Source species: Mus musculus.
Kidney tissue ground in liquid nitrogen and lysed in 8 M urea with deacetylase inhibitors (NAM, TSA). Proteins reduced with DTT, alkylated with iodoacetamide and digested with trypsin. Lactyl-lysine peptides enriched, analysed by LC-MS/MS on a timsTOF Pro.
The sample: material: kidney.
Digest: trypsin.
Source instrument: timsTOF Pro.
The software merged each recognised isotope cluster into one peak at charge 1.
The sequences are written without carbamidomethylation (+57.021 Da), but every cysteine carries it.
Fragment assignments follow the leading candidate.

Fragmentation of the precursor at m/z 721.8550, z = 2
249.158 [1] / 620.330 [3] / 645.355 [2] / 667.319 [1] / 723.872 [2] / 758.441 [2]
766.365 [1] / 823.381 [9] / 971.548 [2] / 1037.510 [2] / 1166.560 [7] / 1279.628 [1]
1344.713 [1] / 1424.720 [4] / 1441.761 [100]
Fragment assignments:
823.381,y7
1166.560,y9
620.330,b4
1037.510,y8
1279.628,y10
766.365,y6
249.158,a2
Candidate: YLEK(hib)GFEDEVK (prob. 0.90)
PTMs: hydroxyisobutyrylation on K4
Theoretical neutral mass: 1441.6977 Da
Mass error: -1.5 ppm
Intensity explained: 18%
Protein: eIF5-mimic protein 2 (Bzw1, Q9CQC6)
Residues: 123-133
Precursor neutral mass: 1441.695 Da
Residues the ladder does not order: F6-K11